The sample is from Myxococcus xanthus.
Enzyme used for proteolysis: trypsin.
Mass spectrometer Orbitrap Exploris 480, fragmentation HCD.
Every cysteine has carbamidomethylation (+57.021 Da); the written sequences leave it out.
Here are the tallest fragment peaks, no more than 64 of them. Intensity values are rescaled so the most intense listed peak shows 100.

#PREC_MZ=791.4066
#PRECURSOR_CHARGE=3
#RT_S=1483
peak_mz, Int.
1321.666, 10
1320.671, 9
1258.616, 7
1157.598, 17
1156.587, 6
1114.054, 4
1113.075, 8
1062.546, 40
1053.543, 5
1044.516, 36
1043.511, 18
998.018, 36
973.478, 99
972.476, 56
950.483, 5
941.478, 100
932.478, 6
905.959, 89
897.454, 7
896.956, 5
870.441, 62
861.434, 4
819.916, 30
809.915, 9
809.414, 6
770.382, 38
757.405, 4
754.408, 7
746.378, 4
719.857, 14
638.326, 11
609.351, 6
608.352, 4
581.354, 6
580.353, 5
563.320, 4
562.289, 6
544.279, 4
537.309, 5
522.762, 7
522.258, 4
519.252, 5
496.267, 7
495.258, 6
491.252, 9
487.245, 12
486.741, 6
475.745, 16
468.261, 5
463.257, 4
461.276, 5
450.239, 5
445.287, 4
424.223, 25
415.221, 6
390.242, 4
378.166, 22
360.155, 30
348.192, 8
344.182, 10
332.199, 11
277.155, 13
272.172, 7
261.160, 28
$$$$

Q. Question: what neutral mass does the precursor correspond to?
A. 2371.198 Da, from (m/z − 1.00728) × 3.

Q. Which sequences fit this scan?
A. {"FTELAATVTYPIDREQYQAR": "90%"}

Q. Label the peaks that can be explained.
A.
int. TEL: 344.182
b3-H2O: 360.155
b3: 378.166
int. TELA: 415.221
a4: 463.257
y7^2: 475.745
b4: 491.252
b5-H2O: 544.279
b5: 562.289
y10^2: 638.326
y11^2: 719.857
y12^2: 770.382
y13^2: 819.916
y14-H2O^2: 861.434
y14^2: 870.441
y15-H2O^2: 896.956
y15-NH3^2: 897.454
y15^2: 905.959
y7-H2O: 932.478
y16^2: 941.478
y7: 950.483
y17^2: 998.018
y18-H2O^2: 1053.543
y18^2: 1062.546
y19^2: 1113.075
y10-NH3: 1258.616
Probable co-eluting peptide: FLYLAPEQVSQER/2 at m/z 790.41, with b2 261.160, b3 424.223, y4 519.252, b4 537.309, y6 746.378, y8 972.476, y9 1043.511